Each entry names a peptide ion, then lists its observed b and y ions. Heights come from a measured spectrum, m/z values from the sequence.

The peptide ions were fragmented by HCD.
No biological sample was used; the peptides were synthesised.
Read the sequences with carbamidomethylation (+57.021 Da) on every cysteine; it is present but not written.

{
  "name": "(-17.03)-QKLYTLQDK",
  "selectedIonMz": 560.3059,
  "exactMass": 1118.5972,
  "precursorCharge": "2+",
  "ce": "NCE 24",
  "peakList": [[147.113,28,"y1"],[240.134,68,"b2"],[262.140,31,"y2"],[353.218,59,"b3"],[390.198,26,"y3"],[440.742,6,"y7++"],[503.282,36,"y4"],[504.790,1,"y8++"],[516.282,63,"b4"],[604.330,100,"y5"],[617.329,14,"b5"],[730.413,10,"b6"],[767.393,69,"y6"],[858.472,8,"b7"],[880.477,44,"y7"],[973.499,19,"b8"]]
}

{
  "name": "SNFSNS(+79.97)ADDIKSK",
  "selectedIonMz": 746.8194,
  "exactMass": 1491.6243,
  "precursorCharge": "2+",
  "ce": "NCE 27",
  "peakList": [[147.113,23,"y1"],[202.082,100,"b2"],[234.145,68,"y2"],[349.151,61,"b3"],[362.240,59,"y3"],[436.183,20,"b4"],[475.324,32,"y4"],[572.748,19,"y10++"],[590.351,21,"y5"],[646.282,68,"y11++"],[703.303,15,"y12++"],[705.378,27,"y6"],[776.415,29,"y7"],[903.288,14,"b8"],[943.413,26,"y8"],[1018.315,14,"b9"],[1144.488,59,"y10"],[1291.557,17,"y11"]]
}

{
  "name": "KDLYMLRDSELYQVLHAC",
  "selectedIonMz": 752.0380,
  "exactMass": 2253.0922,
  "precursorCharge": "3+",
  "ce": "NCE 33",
  "peakList": [[179.048,100,"y1"],[244.129,4,"b2"],[250.086,5,"y2"],[357.213,2,"b3"],[387.145,14,"y3"],[500.229,3,"y4"],[599.297,2,"y5"],[626.306,2,"b10++"],[682.848,4,"b11++"],[727.356,2,"y6"],[764.379,3,"b12++"],[828.409,5,"b13++"],[867.919,2,"y14++"],[877.943,2,"b14++"],[890.419,1,"y7"],[949.450,1,"y15++"],[1005.992,2,"y16++"],[1063.506,2,"y17++"]]
}

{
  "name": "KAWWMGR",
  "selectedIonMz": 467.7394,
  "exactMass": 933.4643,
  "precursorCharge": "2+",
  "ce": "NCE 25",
  "peakList": [[175.119,4,"y1"],[200.139,12,"b2"],[232.140,4,"y2"],[363.181,14,"y3"],[368.173,4,"y5++"],[386.219,8,"b3"],[549.260,41,"y4"],[572.298,3,"b4"],[703.338,2,"b5"],[735.340,98,"y5"],[806.377,100,"y6"]]
}

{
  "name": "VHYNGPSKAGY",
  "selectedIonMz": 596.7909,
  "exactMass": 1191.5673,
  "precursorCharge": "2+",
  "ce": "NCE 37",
  "peakList": [[182.081,12,"y1"],[237.135,100,"b2"],[239.103,11,"y2"],[310.140,2,"y3"],[400.198,27,"b3"],[438.235,12,"y4"],[477.743,1,"b9++"],[514.241,3,"b4"],[525.267,2,"y5"],[547.257,9,"y10++"],[571.262,5,"b5"],[622.320,9,"y6"],[679.341,18,"y7"],[755.347,4,"b7"],[793.384,9,"y8"],[956.447,12,"y9"]]
}

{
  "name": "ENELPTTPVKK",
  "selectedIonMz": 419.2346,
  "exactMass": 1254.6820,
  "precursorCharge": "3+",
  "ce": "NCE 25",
  "peakList": [[147.113,4,"y1"],[236.168,8,"y4++"],[244.093,3,"b2"],[275.208,4,"y2"],[286.692,2,"y5++"],[337.216,2,"y6++"],[373.135,3,"b3"],[374.276,1,"y3"],[385.742,100,"y7++"],[442.284,8,"y8++"],[471.329,24,"y4"],[486.219,4,"b4"],[506.806,2,"y9++"],[563.827,1,"y10++"],[572.377,9,"y5"],[673.424,7,"y6"],[770.477,6,"y7"]]
}

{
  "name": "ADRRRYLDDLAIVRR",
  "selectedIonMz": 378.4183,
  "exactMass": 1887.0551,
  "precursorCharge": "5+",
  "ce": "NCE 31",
  "peakList": [[175.119,44,"y1"],[215.648,5,"y3++"],[219.130,4,"b5+++"],[250.140,1,"b4++"],[272.190,27,"y4++"],[273.484,3,"b6+++"],[307.708,100,"y5++"],[311.179,2,"b7+++"],[328.191,2,"b5++"],[331.220,5,"y2"],[349.521,44,"b8+++"],[364.250,49,"y6++"],[387.863,100,"b9+++"],[421.764,39,"y7++"],[425.558,7,"b10+++"],[430.288,8,"y3"],[449.237,5,"b11+++"],[463.937,1,"y11+++"],[466.265,5,"b7++"],[479.277,14,"y8++"],[523.778,6,"b8++"],[535.819,4,"y9++"],[543.373,3,"y4"],[581.292,5,"b9++"],[614.410,3,"y5"],[617.351,3,"y10++"],[637.834,6,"b10++"],[673.352,4,"b11++"]]
}

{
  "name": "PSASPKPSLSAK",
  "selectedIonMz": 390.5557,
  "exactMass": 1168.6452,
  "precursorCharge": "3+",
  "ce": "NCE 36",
  "peakList": [[147.113,37,"y1"],[185.092,54,"b2"],[218.150,22,"y2"],[256.129,19,"b3"],[301.679,9,"y6++"],[305.182,44,"y3"],[343.161,35,"b4"],[365.727,2,"y7++"],[414.253,4,"y8++"],[418.266,18,"y4"],[440.214,5,"b5"],[457.769,6,"y9++"],[505.298,36,"y5"],[568.309,4,"b6"],[602.351,100,"y6"],[730.446,9,"y7"],[827.499,10,"y8"],[914.531,3,"y9"]]
}

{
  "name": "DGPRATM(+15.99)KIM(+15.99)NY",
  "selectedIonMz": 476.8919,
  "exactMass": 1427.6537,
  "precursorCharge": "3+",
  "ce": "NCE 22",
  "peakList": [[173.056,17,"b2"],[182.081,44,"y1"],[249.127,2,"b5++"],[296.124,13,"y2"],[299.651,7,"b6++"],[373.169,4,"b7++"],[416.191,2,"y6++"],[426.210,2,"b4"],[443.159,5,"y3"],[493.758,8,"b9++"],[497.247,3,"b5"],[567.276,59,"b10++"],[580.284,6,"y9++"],[598.294,7,"b6"],[624.297,100,"b11++"],[628.810,55,"y10++"],[657.321,4,"y11++"],[684.339,8,"y5"],[745.330,5,"b7"],[831.374,5,"y6"]]
}

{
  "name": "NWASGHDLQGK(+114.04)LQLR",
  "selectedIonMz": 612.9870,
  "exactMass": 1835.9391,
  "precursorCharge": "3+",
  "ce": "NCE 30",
  "peakList": [[175.119,8,"y1"],[288.203,7,"y2"],[301.130,18,"b2"],[372.167,6,"b3"],[386.245,2,"y5++"],[414.756,3,"y6++"],[416.262,12,"y3"],[529.346,16,"y4"],[661.370,12,"y10++"],[689.881,11,"y11++"],[733.397,37,"y12++"],[768.916,100,"y13++"],[771.484,2,"y5"],[828.505,21,"y6"],[861.955,6,"y14++"],[881.390,2,"b8"],[956.564,11,"y7"],[1069.648,6,"y8"],[1184.675,6,"y9"]]
}